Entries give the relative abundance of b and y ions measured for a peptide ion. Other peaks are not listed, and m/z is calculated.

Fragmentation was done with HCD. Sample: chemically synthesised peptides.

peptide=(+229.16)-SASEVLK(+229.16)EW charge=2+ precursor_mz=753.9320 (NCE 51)
317.202 36 b1
388.239 26 b2
475.271 44 b3
604.314 100 b4
691.398 4 y3
703.382 25 b5
804.482 2 y4
816.466 4 b6

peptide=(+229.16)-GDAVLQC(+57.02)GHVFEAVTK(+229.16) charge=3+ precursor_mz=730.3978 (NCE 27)
376.276 12 y1
402.219 5 b2
473.256 1 b3
477.323 30 y2
572.324 7 b4
576.392 18 y3
580.337 7 y8(2+)
584.293 100 b9(2+)
608.848 2 y9(2+)
633.827 66 b10(2+)
647.429 24 y4
685.408 6 b5
688.863 4 y10(2+)
707.361 26 b11(2+)
752.893 1 y11(2+)
771.882 27 b12(2+)
776.472 19 y5
807.401 20 b13(2+)
809.435 1 y12(2+)
813.467 5 b6
856.935 10 b14(2+)
894.487 3 y14(2+)
923.540 38 y6
973.497 2 b7
1022.608 11 y7
1030.519 7 b8

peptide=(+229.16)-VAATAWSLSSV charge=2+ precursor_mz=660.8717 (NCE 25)
118.086 3 y1
205.118 41 y2
292.150 44 y3
329.239 3 b1
400.276 3 b2
405.234 9 y4
471.313 9 b3
492.266 12 y5
572.361 13 b4
643.398 100 b5
678.346 3 y6
829.477 84 b6
916.509 81 b7
1029.593 40 b8
1116.625 24 b9

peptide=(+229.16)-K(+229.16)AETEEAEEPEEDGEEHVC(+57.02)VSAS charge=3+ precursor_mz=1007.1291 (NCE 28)
177.087 1 y2
264.119 2 y3
363.187 1 y4
394.258 4 b3(2+)
444.781 2 b4(2+)
509.303 6 b5(2+)
523.218 5 y5
573.824 13 b6(2+)
609.343 16 b7(2+)
622.286 1 y6
673.864 32 b8(2+)
738.385 100 b9(2+)
759.345 5 y7
772.812 15 y14(2+)
786.911 3 b10(2+)
851.433 9 b11(2+)
888.388 4 y8
915.954 7 b12(2+)
973.468 20 b13(2+)
1001.978 1 b14(2+)
1066.500 7 b15(2+)
1074.452 7 y10
1131.021 10 b16(2+)
1146.641 1 b6
1189.479 3 y11
1199.550 8 b17(2+)
1217.678 1 b7
1249.085 5 b18(2+)
1318.522 1 y12
1329.100 1 b19(2+)
1346.720 3 b8
1378.634 2 b20(2+)
1475.763 6 b9
1544.617 7 y14

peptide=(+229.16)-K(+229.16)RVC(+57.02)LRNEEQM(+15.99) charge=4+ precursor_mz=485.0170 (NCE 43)
166.053 56 y1
248.515 4 b2(3+)
294.218 12 b1(2+)
424.609 30 b6(3+)
462.624 22 b7(3+)
501.818 7 b4(2+)
505.638 79 b8(3+)
548.652 100 b9(3+)
558.360 17 b5(2+)
591.338 26 b10(3+)

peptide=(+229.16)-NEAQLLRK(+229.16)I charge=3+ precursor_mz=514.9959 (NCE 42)
132.102 6 y1
323.234 5 y3(2+)
344.213 34 b1
379.776 6 y4(2+)
436.318 5 y5(2+)
473.256 100 b2
489.360 65 y2
500.347 8 y6(2+)
527.814 16 b7(2+)
535.866 35 y7(2+)
544.293 86 b3
600.387 14 y8(2+)
645.461 5 y3
672.351 96 b4
785.435 32 b5
898.520 10 b6
1054.621 4 b7
1070.725 2 y7
1199.767 2 y8

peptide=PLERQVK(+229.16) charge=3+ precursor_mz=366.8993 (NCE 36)
211.144 4 b2
248.648 2 b4(2+)
340.187 2 b3
376.276 53 y1
380.256 22 y4(2+)
444.777 43 y5(2+)
475.344 20 y2
496.288 2 b4
501.319 100 y6(2+)
603.403 17 y3
624.346 3 b5

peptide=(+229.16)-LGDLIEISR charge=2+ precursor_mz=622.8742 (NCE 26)
175.119 36 y1
262.151 5 y2
343.254 24 b1
375.235 51 y3
400.276 5 b2
504.278 4 y4
515.303 100 b3
617.362 4 y5
628.387 14 b4
730.446 95 y6
741.471 22 b5
845.473 5 y7
870.513 75 b6
902.494 30 y8
983.597 22 b7
1070.630 22 b8

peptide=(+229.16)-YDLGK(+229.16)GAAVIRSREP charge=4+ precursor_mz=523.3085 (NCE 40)
116.071 28 y1
322.677 2 y5(2+)
379.219 3 y6(2+)
393.234 10 b1
401.214 2 y3
428.754 3 y7(2+)
488.246 23 y4
490.630 11 y12(3+)
499.791 10 y9(2+)
508.260 71 b2
518.316 16 b5(2+)
528.325 100 y13(3+)
534.996 7 b11(3+)
546.826 67 b6(2+)
564.007 7 b12(3+)
566.667 25 y14(3+)
582.345 64 b7(2+)
617.863 90 b8(2+)
621.345 36 b3
667.398 31 b9(2+)
678.366 8 b4
706.930 3 y11(2+)
723.940 7 b10(2+)
849.497 5 y14(2+)

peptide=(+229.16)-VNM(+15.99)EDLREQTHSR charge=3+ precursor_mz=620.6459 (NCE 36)
175.119 12 y1
262.151 2 y2
329.239 4 b1
399.210 2 y3
443.282 3 b2
457.234 1 y7(2+)
500.258 2 y4
513.776 100 y8(2+)
571.289 5 y9(2+)
590.317 2 b3
628.316 3 y5
635.810 1 y10(2+)
757.359 5 y6
834.386 11 b5

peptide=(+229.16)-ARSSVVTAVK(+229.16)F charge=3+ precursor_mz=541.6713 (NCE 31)
166.086 14 y1
229.158 5 b2(2+)
272.674 4 b3(2+)
316.190 11 b4(2+)
365.724 16 b5(2+)
397.752 3 y5(2+)
415.258 46 b6(2+)
465.782 55 b7(2+)
501.301 85 b8(2+)
523.344 100 y2
550.835 55 b9(2+)
622.413 63 y3
693.450 61 y4
729.464 14 b10(2+)
730.441 17 b5
794.497 70 y5
829.509 18 b6
893.566 17 y6
930.557 8 b7
992.634 4 y7
1001.594 19 b8
1079.666 3 y8
1100.662 12 b9
1166.698 3 y9

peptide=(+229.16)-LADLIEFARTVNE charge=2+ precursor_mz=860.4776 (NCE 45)
148.060 3 y1
262.103 11 y2
343.254 39 b1
414.291 15 b2
529.318 100 b3
618.321 5 y5
629.871 2 b9(2+)
642.402 57 b4
689.358 6 y6
755.486 25 b5
836.426 11 y7
884.529 25 b6
965.469 3 y8
1031.597 3 b7
1078.553 3 y9
1102.635 2 b8
1191.637 10 y10
1377.701 3 y12

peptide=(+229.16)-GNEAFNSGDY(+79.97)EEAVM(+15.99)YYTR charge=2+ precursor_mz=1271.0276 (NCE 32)
175.119 58 y1
276.167 24 y2
287.192 19 b1
401.235 36 b2
439.230 31 y3
530.277 100 b3
601.314 82 b4
602.293 42 y4
748.383 74 b5
749.329 18 y5
848.397 6 y6
862.426 62 b6
919.434 19 y7
949.458 35 b7
1006.479 10 b8
1048.477 10 y8
1121.506 80 b9
1364.536 8 b10
1420.549 18 y10
1493.578 11 b11
1592.597 7 y12
1622.621 14 b12
1679.630 9 y13
1693.658 12 b13
1792.726 18 b14
1793.672 13 y14
1940.741 6 y15

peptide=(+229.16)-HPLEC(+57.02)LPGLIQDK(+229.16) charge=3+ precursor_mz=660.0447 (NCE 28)
289.187 3 b3(2+)
310.184 8 y3(2+)
353.708 12 b4(2+)
366.726 9 y4(2+)
367.229 20 b1
376.276 28 y1
423.268 1 y5(2+)
433.723 90 b5(2+)
464.282 1 b2
490.265 42 b6(2+)
491.303 39 y2
500.305 100 y7(2+)
538.792 5 b7(2+)
556.847 4 y8(2+)
567.302 61 b8(2+)
577.366 6 b3
619.361 75 y3
623.844 27 b9(2+)
680.386 6 b10(2+)
706.409 8 b4
732.445 31 y4
845.529 4 y5
866.439 12 b5
902.551 7 y6
979.523 32 b6
999.604 33 y7
1133.598 3 b8
1246.682 5 b9
1359.766 2 b10